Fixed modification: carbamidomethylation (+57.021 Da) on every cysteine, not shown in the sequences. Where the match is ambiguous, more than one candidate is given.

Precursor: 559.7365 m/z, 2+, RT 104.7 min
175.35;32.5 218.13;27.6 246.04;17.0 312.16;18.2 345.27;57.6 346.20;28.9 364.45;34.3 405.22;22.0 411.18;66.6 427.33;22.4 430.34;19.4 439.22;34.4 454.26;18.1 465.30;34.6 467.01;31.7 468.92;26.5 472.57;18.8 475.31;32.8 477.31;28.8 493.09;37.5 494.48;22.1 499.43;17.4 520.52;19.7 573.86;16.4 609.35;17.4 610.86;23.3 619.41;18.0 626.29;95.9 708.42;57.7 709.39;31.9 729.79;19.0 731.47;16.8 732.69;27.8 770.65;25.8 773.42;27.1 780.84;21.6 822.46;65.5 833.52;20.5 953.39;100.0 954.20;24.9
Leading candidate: MDVFSQNMF (near certain)
PTMs: none
Calculated mass: 1117.4573 Da
Error: +1.1 ppm
Matched intensity: 40%
Backbone bonds with an ion: 5 of 8
Protein's organism: Homo sapiens
Measured neutral mass: 1117.458 Da
Order not shown by the fragments: M1-V3, S5-Q6
Peaks accounted for: 346.20 = b3 | 411.18 = y3 | 609.35 = y5-NH3 | 626.29 = y5 | 708.42 = b6 | 709.39 = b6+i | 773.42 = y6 | 822.46 = b7 | 953.39 = b8 | 954.20 = b8+i

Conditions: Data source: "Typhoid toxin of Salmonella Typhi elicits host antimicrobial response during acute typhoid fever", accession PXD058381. The sample was taken from Homo sapiens. Sample details: material: blood plasma, immunodepleted of 14 abundant proteins. Protein cleavage by trypsin. Which instrument and fragmentation? LTQ Orbitrap Elite and CID. Fragments were measured at unit resolution, so match them within 0.5 m/z.